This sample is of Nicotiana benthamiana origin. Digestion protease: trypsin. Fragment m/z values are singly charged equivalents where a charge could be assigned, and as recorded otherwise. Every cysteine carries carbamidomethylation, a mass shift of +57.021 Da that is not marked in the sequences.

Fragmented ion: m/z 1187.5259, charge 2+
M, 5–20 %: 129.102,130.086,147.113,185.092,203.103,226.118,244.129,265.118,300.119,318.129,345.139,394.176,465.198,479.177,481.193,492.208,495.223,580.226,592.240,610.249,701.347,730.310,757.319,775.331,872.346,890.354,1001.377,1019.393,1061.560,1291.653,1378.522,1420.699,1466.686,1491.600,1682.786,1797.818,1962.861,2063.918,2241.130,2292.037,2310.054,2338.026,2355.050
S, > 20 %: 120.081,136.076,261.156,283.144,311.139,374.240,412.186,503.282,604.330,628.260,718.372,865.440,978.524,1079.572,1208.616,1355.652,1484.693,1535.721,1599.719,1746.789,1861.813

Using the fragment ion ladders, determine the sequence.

The uncharged mass of the precursor at m/z 1187.5259 (2+) is 2373.037 Da.

We read the y series from the C-terminus, starting from water plus a proton (19.018):
y1 147.113: +128.095 = K
y2 261.156: +114.043 = N
y3 374.240: +113.084 = L/I
y4 503.282: +129.042 = E
y5 604.330: +101.048 = T
y6 718.372: +114.042 = N
y7 865.440: +147.068 = F
y8 978.524: +113.084 = L/I
y9 1079.572: +101.048 = T
y10 1208.616: +129.044 = E
y11 1355.652: +147.036 = M(+15.99)
y12 1484.693: +129.041 = E
y13 1599.719: +115.026 = D
y14 1746.789: +147.070 = F
y15 1861.813: +115.024 = D
y16 1962.861: +101.048 = T
y17 2063.918: +101.057 = T
Last y ion to whole peptide (MH+): 310.13 = tentatively F + Y, order unknown

b series from the N-terminal end, starting value H+ (1.007):
b2 311.139: +310.132 = tentatively F + Y, order unknown
b3 412.186: +101.047 = T
b5 628.260: +216.074 = tentatively D + T, or E + S, order unknown
b6 775.331: +147.071 = F
b7 890.354: +115.023 = D
b8 1019.393: +129.039 = E

So far the sequence reads <310.132>TTDFDEM[Oxidation]ETLFNTELNK, with masses in place of the unread parts. L is written for L/I.

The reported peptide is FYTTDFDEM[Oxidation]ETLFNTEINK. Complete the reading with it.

FY weighs 310.132, for the gap of 310.132.
Total: 2373.036 Da calculated, 2373.037 Da from the precursor.

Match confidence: firm
Identified fragments:
mz,ion
120.081,F immonium
129.102,y1-H2O
130.086,y1-NH3
136.076,Y immonium
147.113,y1
185.092,internal TT-H2O
203.103,internal TT
244.129,y2-NH3
261.156,y2
265.118,internal YT
283.144,a2
300.119,internal TTD-H2O
311.139,b2
318.129,internal TTD
345.139,internal NTE
374.240,y3
394.176,b3-H2O
412.186,b3
465.198,internal TTDF
479.177,internal TDFD
481.193,internal YTTD
492.208,internal FNTE
495.223,b4-H2O
503.282,y4
604.330,y5
610.249,b5-H2O
628.260,b5
701.347,y6-NH3
718.372,y6
757.319,b6-H2O
775.331,b6
865.440,y7
872.346,b7-H2O
890.354,b7
978.524,y8
1019.393,b8
1061.560,y9-H2O
1079.572,y9
1208.616,y10
1291.653,y11-CH4SO
1355.652,y11
1378.522,b11-H2O
1420.699,y12-CH4SO
1466.686,y12-H2O
1484.693,y12
1491.600,b12-H2O
1535.721,y13-CH4SO
1599.719,y13
1682.786,y14-CH4SO
1746.789,y14
1797.818,y15-CH4SO
1861.813,y15
1962.861,y16
2063.918,y17